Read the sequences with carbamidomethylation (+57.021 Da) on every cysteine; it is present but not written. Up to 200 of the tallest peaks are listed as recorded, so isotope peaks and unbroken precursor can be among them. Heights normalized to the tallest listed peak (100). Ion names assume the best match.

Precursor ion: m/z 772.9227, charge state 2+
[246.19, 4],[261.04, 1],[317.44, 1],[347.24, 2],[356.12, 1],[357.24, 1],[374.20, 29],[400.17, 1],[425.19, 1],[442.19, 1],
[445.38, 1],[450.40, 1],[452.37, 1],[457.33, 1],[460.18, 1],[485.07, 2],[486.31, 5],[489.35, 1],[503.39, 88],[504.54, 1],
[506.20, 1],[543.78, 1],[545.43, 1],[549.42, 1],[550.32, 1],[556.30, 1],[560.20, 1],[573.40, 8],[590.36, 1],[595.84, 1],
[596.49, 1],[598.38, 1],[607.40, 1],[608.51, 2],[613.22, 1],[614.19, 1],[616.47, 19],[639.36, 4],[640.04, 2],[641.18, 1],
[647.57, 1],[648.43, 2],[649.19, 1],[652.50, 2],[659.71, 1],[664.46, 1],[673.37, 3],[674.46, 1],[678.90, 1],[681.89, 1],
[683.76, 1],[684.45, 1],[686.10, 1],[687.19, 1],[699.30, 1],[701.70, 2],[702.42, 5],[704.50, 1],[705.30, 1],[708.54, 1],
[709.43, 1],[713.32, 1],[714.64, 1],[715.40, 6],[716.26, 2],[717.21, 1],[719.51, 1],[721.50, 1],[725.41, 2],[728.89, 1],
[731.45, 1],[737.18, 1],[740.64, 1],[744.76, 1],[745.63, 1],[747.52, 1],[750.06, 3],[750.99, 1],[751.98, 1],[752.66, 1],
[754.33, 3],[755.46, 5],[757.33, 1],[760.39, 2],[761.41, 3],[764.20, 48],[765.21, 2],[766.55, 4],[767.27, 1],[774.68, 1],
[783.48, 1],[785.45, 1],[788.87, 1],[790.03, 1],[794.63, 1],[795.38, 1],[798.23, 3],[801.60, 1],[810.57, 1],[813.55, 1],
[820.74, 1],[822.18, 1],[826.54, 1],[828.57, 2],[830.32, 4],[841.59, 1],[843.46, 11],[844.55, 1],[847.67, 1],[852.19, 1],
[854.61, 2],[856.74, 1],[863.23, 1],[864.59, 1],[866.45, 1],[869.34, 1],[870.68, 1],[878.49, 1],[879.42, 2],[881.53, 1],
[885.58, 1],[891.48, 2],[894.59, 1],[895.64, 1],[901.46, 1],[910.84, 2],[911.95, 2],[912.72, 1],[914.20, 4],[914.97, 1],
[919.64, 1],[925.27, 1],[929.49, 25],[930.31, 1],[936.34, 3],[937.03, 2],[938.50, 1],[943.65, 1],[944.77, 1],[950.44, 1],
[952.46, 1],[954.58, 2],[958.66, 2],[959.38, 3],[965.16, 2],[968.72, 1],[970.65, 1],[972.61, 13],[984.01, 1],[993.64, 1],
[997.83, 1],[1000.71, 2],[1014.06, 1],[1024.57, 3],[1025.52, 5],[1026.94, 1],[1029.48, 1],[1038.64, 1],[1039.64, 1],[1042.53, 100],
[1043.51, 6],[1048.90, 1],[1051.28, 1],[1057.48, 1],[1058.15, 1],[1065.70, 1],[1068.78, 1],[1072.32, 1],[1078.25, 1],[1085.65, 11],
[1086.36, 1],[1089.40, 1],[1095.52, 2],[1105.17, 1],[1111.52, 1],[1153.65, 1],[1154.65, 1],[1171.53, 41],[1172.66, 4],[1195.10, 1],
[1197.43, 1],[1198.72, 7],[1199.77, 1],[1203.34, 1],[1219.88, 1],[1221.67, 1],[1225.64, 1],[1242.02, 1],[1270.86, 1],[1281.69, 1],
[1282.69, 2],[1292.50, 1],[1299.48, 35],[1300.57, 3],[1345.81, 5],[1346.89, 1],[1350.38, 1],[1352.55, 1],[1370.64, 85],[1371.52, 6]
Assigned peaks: 1042.53 is b9 | 503.39 is y4 | 1370.64 is b12 | 764.20 is precursor-H2O++ | 1171.53 is b10 | 374.20 is y3 | 929.49 is b8 | 616.47 is y5 | 972.61 is y8 | 1085.65 is y9 | 843.46 is y7 | 573.40 is b5 | 1198.72 is y10 | 1043.51 is b9 M+1 | 715.40 is y6 | 1371.52 is b12 M+1 | 702.42 is b6 | 1345.81 is y11 | 1025.52 is b9-NH3 | 486.31 is y4-NH3 | 246.19 is y2 | 1172.66 is b10 M+1 | 830.32 is b7 | 673.37 is y11++ | 1024.57 is b9-H2O | 347.24 is b3 | 716.26 is y6 M+1 | 930.31 is b8 M+1 | 504.54 is y4 M+1 | 1346.89 is y11 M+1 | 1199.77 is y10 M+1 | 844.55 is y7 M+1
Candidate: AQFLLEQVLEQAR
Conf.: 99%
Modified residues: none
Neutral mass: 1543.831 Da
Order not shown by the fragments: A1-Q2

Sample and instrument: Peptides were generated by digestion with trypsin. How were the spectra acquired? On LTQ Orbitrap, using CID. Low-resolution MS/MS; allow 0.5 m/z on fragment masses.